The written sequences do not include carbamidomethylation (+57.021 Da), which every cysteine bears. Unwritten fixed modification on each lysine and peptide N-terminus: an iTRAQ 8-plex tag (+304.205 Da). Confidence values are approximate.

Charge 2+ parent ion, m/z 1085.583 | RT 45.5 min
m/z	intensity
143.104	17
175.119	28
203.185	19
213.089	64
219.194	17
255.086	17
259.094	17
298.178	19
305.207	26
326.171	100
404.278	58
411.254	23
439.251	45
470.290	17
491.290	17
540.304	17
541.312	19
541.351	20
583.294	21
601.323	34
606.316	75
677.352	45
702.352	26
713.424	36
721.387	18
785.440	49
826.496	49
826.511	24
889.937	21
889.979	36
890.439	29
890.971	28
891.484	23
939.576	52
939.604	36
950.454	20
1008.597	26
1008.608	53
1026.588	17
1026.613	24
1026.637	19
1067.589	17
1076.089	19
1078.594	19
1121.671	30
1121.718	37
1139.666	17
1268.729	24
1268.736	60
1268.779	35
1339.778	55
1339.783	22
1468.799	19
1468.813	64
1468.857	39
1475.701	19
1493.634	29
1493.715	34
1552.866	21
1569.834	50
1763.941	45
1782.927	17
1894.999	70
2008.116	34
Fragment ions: y6 = 601.323 | b1 +V = 404.278 | b4 +HTA = 713.424 | b5 +L = 826.511 | b6 +L = 939.604 | b7 +S = 1026.613 | b9 +IE = 1268.736 | b10 +A = 1339.783 | b11 +E = 1468.813 | b12^2+ +T = 785.440 | b14^2+ +PD = 891.484 | b16 +LI = 2008.116 | b7-H2O = 1008.608 | b8-H2O = 1121.718 | b14-H2O = 1763.941 | int PDL = 326.171 | int PDLI = 439.251
Call: VHTALLSIEAETPDLIGS - 99%
Modifications: only the fixed ones
Bond coverage: 11 of 17
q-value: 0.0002
Protein: PCI domain-containing protein (Ahy_Scaffold1g107375, A0A444WVK7)
Protein positions: 369-386
Precursor neutral mass: 2169.151 Da

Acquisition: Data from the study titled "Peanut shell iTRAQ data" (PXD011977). The sample was sourced from Arachis hypogaea. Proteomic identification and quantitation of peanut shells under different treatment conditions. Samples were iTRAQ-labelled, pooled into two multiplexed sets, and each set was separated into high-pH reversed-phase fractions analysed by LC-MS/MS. The sample: run type: fraction series; material: shell; extract: high-pH reversed-phase peptide fraction; itraq channels: mixed treatment conditions. The protein sample was treated with trypsin for digestion. The instrument was TripleTOF 5600.